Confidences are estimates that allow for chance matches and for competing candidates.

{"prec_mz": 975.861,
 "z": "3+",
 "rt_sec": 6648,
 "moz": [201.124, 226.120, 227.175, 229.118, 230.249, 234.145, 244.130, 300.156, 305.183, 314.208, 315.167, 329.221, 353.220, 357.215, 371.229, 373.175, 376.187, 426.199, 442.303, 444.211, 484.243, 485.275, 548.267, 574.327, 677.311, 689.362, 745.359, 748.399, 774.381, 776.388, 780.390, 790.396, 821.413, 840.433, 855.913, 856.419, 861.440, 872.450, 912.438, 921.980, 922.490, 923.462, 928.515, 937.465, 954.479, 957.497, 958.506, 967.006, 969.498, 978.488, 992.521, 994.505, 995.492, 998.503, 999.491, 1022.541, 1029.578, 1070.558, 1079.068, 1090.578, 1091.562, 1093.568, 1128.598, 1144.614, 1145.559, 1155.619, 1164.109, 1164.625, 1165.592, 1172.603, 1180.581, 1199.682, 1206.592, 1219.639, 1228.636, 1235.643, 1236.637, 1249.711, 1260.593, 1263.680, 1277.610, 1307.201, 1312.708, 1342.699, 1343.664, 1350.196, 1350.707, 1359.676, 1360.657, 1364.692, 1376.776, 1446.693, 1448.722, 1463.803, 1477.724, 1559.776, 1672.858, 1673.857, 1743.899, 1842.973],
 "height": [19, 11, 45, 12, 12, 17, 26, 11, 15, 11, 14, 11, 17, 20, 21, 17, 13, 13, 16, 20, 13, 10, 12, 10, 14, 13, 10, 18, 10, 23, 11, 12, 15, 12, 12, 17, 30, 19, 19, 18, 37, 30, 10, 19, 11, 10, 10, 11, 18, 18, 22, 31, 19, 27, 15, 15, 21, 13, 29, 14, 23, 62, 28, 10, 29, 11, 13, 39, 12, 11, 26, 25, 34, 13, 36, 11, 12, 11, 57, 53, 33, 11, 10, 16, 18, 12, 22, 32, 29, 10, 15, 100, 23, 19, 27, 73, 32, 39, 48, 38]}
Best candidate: LLSGVEAVNSIVALLSVDFHALEQDASK
Confidence in the match: high
Other possibilities: none
Modified residues: none
Theoretical neutral mass: 2924.5495 Da
Cleavages seen: 22 of 27
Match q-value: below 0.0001
Protein match: Integrator complex subunit 2 (INTS2, Q9H0H0)
Stretches of unproven order: N9-I11, Q24-D25, S27-K28
Explained peaks: 226.120: SGV-H2O internal, 227.175: b2, 234.145: y2, 244.130: SGV internal, 300.156: VEA internal, 305.183: y3, 314.208: b3, 315.167: NSI internal, 353.220: b4-H2O, 357.215: LSGV internal, 371.229: b4, 373.175: SGVE internal, 548.267: y5, 677.311: y6, 780.390: y14++, 790.396: y7, 861.440: y8, 872.450: y16++, 921.980: y17++, 998.503: y9, 1070.558: y20-NH3++, 1079.068: y20++, 1128.598: y21++, 1145.559: y10, 1155.619: y22-NH3++, 1164.109: y22++, 1219.639: y23-H2O++, 1228.636: y23++, 1260.593: y11, 1350.196: y26++, 1350.707: y26++ isotope, 1359.676: y12, 1446.693: y13, 1559.776: y14, 1672.858: y15, 1673.857: y15 isotope, 1743.899: y16, 1842.973: y17

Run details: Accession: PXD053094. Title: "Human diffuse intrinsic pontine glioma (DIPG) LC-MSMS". Source species: Homo sapiens. Proteins were subjected to digestion with trypsin. Recorded with HCD fragmentation (instrument: Q Exactive HF).